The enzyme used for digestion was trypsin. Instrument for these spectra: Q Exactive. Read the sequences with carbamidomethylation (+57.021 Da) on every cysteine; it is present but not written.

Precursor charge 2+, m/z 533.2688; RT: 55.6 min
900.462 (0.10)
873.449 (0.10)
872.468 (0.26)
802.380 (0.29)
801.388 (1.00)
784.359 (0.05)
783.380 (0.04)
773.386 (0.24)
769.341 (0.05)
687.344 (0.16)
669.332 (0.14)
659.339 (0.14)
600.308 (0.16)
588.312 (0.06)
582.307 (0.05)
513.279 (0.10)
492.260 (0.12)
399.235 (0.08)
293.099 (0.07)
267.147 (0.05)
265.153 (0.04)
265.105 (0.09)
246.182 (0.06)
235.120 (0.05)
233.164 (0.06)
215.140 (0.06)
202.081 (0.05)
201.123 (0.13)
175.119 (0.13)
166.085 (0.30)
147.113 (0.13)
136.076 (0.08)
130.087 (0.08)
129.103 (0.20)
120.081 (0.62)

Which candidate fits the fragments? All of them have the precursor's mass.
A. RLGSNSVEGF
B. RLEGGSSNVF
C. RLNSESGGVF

B.

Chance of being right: 99%
What each peak is:
- y1 +F, 166.09
- y2 +V, 265.15
- b3 +RLE, 399.24
- b5 +GG, 513.28
- b6 +S, 600.31
- b7 +S, 687.34
- b8 +N, 801.39
- b9 +V, 900.46
- b6-H2O, 582.31
- b7-H2O, 669.33
- b8-H2O, 783.38
- b8-NH3, 784.36
- a8, 773.39
- int SN, 202.08
- F immonium, 120.08